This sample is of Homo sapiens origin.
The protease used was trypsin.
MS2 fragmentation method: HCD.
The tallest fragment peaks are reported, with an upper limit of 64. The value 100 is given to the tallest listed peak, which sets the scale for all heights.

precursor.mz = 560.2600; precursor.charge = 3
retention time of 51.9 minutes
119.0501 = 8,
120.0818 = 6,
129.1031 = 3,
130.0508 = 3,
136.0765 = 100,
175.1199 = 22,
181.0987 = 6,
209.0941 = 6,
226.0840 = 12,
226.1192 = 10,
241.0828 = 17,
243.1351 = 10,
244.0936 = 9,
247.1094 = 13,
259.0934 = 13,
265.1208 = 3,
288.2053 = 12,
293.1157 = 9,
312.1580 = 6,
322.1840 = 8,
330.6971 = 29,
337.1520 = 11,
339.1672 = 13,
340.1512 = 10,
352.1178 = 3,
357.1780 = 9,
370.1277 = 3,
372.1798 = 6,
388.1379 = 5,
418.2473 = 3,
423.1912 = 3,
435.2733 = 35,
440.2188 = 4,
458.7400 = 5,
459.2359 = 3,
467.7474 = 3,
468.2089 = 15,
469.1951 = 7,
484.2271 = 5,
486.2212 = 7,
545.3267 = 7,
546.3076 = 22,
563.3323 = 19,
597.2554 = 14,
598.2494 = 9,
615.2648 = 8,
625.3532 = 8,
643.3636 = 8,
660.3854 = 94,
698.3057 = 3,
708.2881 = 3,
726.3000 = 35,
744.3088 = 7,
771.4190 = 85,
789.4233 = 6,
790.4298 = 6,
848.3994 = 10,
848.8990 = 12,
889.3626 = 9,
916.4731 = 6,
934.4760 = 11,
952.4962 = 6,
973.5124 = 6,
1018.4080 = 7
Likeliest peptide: (pyro)-QDLEEEYEPQFLR
Confidence in the match: 0.99
Protein match: Syncoilin (SYNC, Q9H7C4); Observed mass: 1677.758 Da
Identified fragments:
y1 175.1199
y2 288.2053
y3 435.2733
y4 563.3323
y5 660.3854
y5++ 330.6971
y6 789.4233
y7 952.4962
b3 340.1512
b4 469.1951
y3-NH3 418.2473
y4-NH3 546.3076
y5-NH3 643.3636
y5-NH3++ 322.1840
y6-H2O 771.4190
y7-H2O 934.4760
y7-H2O++ 467.7474
a3 312.1580
int. PQ 226.1192
int. EE-H2O 241.0828
int. LE 243.1351
int. EE 259.0934
int. EY-CO 265.1208
int. EY 293.1157
int. EEE-H2O 370.1277
int. LEE 372.1798
int. EEE 388.1379
immonium F 120.0818
immonium Y 136.0765
y6 isotope 790.4298